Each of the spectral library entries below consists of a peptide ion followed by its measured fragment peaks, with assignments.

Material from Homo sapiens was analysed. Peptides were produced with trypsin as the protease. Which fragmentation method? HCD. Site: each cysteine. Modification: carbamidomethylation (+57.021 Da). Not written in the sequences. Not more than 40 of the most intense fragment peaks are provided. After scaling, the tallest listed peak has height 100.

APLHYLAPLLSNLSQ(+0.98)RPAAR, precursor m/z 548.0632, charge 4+
183.149  13% <int PL-CO>
211.144  10% <int PL>
298.682  3%
301.129  3% <int HY>
334.200  11%
348.198  8% <b6++>
369.718  5%
383.718  3% <b7++>
393.713  5% <y7++>
396.724  7%
414.250  6% <y4>
419.240  4% <b4>
432.242  14% <b8++>
442.206  3%
450.258  5% <y8++>
475.272  19% <y13+++>
507.278  14% <y9++>
511.266  5% <int PLHY>
550.303  3%
550.794  72% <y10++>
554.311  3% <a5>
582.305  5% <b5>
598.332  4% <y11-H2O++>
598.829  6% <y11-H2O++ isotope>
607.336  100% <y11++>
624.350  6% <int PLHYL>
654.872  3% <y12-H2O++>
663.877  34% <y12++>
667.391  3% <a6>
695.387  24% <b6>
703.402  3% <y13-H2O++>
703.898  5% <y13-NH3++>
712.404  45% <y13++>
738.431  6% <a7>
747.921  4% <y14++>
748.423  4% <y14++ isotope>
766.423  38% <b7>
769.392  6% <y7-NH3>
778.320  3%
976.562  10% <b9>
Certainty: almost certain

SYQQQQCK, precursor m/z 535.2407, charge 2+
101.072  19% <imm. Q>
126.055  11%
129.102  12% <y1-H2O>
130.087  6% <y1-NH3>
136.076  24% <imm. Y>
147.113  11% <y1>
157.109  8%
175.120  9%
178.087  9%
211.641  8%
223.108  100% <a2>
240.098  10%
244.166  16%
251.103  10% <b2>
257.125  6% <int QQ>
307.144  21% <y2>
368.158  8%
401.188  17%
417.193  7% <y3-H2O>
418.174  9% <y3-NH3>
435.203  7% <y3>
456.746  31%
504.780  12%
505.276  12%
513.786  38%
517.278  15%
517.770  14%
526.283  64%
546.234  14% <y4-NH3>
563.263  8% <y4>
625.342  10%
673.310  7%
674.293  16% <y5-NH3>
691.319  14% <y5>
785.331  7%
801.370  9%
802.352  31% <y6-NH3>
819.380  19% <y6>
866.436  8%
912.483  8%
Certainty: almost certain